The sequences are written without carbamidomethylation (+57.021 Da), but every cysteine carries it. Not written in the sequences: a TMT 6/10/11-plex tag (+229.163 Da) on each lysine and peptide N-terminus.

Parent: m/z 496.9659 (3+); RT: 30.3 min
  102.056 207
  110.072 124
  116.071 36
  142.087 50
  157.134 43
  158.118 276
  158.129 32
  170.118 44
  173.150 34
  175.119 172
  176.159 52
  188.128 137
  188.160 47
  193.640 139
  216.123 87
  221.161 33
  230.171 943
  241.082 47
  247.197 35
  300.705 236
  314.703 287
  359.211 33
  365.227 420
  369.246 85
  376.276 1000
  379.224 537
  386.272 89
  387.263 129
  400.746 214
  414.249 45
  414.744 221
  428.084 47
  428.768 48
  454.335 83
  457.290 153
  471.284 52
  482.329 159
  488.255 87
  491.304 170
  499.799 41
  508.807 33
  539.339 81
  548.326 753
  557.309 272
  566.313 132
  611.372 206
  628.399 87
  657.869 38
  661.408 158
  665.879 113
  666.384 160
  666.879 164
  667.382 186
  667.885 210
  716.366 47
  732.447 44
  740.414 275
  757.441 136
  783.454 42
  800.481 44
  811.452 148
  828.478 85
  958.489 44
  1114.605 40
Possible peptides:
* ELREATSPK: probable, 90%
Share of listed intensity explained: 46%
Bonds covered: 5 of 8
Source protein: Epidermal growth factor receptor (Egfr, Q01279)
Order taken from the database: L2-R3, T6-P8
Labelled peaks: y1 = 376.276 | y4 = 661.408 | y5 = 732.447 | b1 = 359.211 | b3 = 628.399 | b3^2+ = 314.703 | b4 = 757.441 | b4^2+ = 379.224 | b5 = 828.478 | b5^2+ = 414.744 | b8^2+ = 557.309 | b3-NH3 = 611.372 | b4-NH3 = 740.414 | b5-NH3 = 811.452 | a5 = 800.481 | imm E = 102.056 | cleaved tag = 230.171

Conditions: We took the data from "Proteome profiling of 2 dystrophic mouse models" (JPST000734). The sample under study is from Mus musculus. Recorded for this sample: strain: C57BL/6 background; material: tibialis anterior muscle; health: mixed: healthy and Duchenne muscular dystrophy models; time: 80 weeks of age; multiplexed genotypes: wild type, mdx, mdx52 (3 mice each); fraction: IEF fraction 58. Protease used: trypsin. Which instrument and fragmentation? Q Exactive and HCD.